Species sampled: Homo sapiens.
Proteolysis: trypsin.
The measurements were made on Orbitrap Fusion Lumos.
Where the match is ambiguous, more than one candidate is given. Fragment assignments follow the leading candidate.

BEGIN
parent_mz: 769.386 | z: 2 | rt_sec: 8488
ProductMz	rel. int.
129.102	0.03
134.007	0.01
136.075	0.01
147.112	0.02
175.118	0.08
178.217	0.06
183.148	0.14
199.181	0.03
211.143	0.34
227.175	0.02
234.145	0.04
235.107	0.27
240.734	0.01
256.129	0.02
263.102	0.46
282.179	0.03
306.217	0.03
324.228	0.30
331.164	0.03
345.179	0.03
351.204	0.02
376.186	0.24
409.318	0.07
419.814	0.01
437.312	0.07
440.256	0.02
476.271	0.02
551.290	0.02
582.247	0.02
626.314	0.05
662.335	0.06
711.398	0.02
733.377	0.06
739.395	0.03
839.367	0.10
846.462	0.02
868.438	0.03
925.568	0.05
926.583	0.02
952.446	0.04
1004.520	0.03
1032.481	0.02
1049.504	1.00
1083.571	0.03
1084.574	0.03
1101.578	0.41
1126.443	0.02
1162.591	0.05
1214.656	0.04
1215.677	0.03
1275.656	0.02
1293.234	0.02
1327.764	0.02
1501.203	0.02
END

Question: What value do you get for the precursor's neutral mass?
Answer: In daltons, 1536.757, from (m/z − 1.00728) × 2.

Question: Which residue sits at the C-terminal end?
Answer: R = arginine.

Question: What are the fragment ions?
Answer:
175.118: y1
582.247: y4
839.367: y6
952.446: y7
1049.504: y8
1162.591: y9
263.102: b2
376.186: b3
1032.481: y8-17
1101.578: b9-18
235.107: a2
183.148: internal IP-28
199.181: internal LI-28
211.143: internal IP
227.175: internal LI
282.179: internal PIA
324.228: internal LIP
437.312: internal LIPI
136.075: imm Y

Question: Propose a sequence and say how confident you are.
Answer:
- DFLIPIAWYEDR [99%]

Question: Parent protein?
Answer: Homogentisate 1,2-dioxygenase (HGD, Q93099), residues 226 to 237.

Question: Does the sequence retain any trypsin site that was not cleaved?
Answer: It has none.

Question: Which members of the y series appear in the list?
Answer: y1, y4, y6, y7, y8 and y9.

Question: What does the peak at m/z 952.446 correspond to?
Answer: What appears at m/z 952.446 is y7, namely the last 7 residues (IAWYEDR), charge 1+.